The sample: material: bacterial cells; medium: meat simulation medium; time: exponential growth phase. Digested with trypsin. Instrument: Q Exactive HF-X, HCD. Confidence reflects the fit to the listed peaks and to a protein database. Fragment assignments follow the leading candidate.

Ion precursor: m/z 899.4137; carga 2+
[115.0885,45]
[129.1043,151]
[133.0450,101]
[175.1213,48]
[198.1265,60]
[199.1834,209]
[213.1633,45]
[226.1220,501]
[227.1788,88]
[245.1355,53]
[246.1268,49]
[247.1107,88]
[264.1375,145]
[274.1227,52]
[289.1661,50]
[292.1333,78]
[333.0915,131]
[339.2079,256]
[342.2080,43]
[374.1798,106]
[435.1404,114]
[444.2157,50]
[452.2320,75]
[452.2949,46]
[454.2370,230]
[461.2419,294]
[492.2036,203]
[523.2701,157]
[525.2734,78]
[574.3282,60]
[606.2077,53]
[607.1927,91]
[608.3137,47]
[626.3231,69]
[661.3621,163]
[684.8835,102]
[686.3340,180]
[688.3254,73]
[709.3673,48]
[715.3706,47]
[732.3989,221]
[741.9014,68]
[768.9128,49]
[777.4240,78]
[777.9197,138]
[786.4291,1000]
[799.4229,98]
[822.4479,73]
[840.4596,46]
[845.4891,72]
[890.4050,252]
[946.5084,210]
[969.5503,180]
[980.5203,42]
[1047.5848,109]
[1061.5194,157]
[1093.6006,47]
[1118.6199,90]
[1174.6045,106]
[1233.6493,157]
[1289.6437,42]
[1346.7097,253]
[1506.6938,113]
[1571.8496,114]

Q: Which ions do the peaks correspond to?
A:
- C(cam) immonium, 133.0450
- y1, 175.1213
- a2, 264.1375
- b2-H2O, 274.1227
- y2, 289.1661
- b2, 292.1333
- int. C(cam)GD, 333.0915
- b3-NH3, 435.1404
- y3, 452.2320
- y4, 523.2701
- b5-H2O, 606.2077
- b5-NH3, 607.1927
- y5, 686.3340
- y6, 799.4229
- prec-H2O(2+), 890.4050
- y8, 1061.5194
- y9, 1174.6045
- y10, 1289.6437
- y12, 1506.6938

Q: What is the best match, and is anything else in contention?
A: QYC(cam)GDLDFLYAYNR
ID confidence: 99%
Lower-ranked matches: none in contention

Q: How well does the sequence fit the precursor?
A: The calculated m/z is 899.3987, so the error is +16.7 ppm.

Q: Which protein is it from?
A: Esterase (CNY62_02910, A0A1D2LPE5, Brochothrix thermosphacta), residues 193 to 206.